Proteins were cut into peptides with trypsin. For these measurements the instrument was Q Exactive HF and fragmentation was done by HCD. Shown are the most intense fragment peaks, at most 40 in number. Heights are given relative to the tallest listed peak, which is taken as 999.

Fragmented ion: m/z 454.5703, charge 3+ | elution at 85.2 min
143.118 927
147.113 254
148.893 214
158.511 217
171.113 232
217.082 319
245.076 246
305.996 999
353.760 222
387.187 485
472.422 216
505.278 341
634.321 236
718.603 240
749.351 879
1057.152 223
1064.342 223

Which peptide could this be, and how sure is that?
  AVTDLLDEMNIK (0.99)

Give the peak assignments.
143.118 a2
147.113 y1
171.113 b2
217.082 int TD
245.076 int DE
387.187 b4
505.278 y4
634.321 y5
749.351 y6

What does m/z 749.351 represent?
m/z 749.351 = y6; the last 6 residues (DEMNIK), charge 1+.

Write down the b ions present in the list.
b2 and b4.

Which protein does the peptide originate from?
Aldehyde-alcohol dehydrogenase (adhE1, Q184F6), residues 502 to 513.